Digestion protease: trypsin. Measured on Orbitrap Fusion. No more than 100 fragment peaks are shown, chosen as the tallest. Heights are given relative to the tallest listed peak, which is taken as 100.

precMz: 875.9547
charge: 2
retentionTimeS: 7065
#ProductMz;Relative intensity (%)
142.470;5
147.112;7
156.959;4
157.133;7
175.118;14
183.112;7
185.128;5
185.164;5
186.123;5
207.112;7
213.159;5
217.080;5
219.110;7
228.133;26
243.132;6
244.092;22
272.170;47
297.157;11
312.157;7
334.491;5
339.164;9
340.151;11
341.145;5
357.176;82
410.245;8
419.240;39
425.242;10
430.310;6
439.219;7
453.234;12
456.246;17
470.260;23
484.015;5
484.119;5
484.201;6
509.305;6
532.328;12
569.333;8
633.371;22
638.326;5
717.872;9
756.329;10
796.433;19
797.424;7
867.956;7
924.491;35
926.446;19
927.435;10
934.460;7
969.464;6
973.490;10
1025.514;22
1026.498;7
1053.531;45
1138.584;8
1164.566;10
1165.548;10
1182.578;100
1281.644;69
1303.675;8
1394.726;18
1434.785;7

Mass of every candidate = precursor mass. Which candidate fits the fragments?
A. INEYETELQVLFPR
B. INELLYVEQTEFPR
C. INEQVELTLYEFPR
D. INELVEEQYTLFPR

Answer D: INELVEEQYTLFPR. Matched ions (b and y): 7 for A, 8 for B, 6 for C and 15 for D.

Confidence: high, 99%
Assigned peaks:
mz,ion
1182.578,y_9
357.176,b_3
1281.644,y_10
272.170,y_2
1053.531,y_8
419.240,y_3
924.491,y_7
228.133,b_2
470.260,b_4
244.092,internal NE
633.371,y_5
796.433,y_6
1394.726,y_11
456.246,internal NELV
175.118,y_1
532.328,y_4
453.234,b_4-NH3
340.151,b_3-NH3
1165.548,y_9-NH3
1164.566,y_9-H2O
339.164,b_3-H2O
569.333,b_5
243.132,internal EL
185.164,internal LV-CO
213.159,internal LV